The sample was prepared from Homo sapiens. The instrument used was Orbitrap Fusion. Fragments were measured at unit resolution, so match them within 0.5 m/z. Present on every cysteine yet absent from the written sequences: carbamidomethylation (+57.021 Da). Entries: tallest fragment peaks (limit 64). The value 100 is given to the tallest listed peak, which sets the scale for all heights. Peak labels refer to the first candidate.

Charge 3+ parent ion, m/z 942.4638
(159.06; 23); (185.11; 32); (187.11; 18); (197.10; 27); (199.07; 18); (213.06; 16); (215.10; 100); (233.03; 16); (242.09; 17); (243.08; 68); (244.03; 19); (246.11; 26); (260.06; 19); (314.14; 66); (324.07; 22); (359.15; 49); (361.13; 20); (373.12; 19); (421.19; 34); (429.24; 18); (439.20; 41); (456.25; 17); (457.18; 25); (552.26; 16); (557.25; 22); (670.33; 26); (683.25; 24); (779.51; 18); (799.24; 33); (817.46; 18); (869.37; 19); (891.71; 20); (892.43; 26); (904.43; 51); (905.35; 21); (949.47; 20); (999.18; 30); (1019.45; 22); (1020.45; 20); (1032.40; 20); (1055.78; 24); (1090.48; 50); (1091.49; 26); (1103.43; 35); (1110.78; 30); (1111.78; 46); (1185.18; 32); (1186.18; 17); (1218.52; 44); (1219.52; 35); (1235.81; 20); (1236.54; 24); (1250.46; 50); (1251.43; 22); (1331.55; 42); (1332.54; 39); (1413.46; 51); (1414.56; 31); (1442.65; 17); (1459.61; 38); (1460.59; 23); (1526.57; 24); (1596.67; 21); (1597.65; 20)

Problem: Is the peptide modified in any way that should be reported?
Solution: Yes, this peptide carries a heavy SILAC label on R23.

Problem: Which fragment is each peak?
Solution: 215.10: a2; 243.08: b2; 314.14: y2; 904.43: y7; 1090.48: y9; 1218.52: y10; 1331.55: y11; 439.20: b4-H2O; 1332.54: y11 isotope; 1459.61: y12; 1219.52: y10 isotope; 799.24: y13++; 185.11: y1; 1185.18: y19++; 999.18: y16++; 1091.49: y9 isotope; 670.33: y5; 457.18: b4; 1055.78: y17++; 1460.59: y12 isotope; 159.06: W immonium; 1019.45: y8; 557.25: y4; 1596.67: y13; 905.35: y7 isotope; 1235.81: y20++; 891.71: y14++; 1597.65: y13 isotope; 949.47: y15++; 817.46: y6; 429.24: y3 or a4; 1442.65: y12-NH3

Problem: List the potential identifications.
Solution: ELLTMQLVDWHQLQADSFIQDER(+10)
Match confidence: high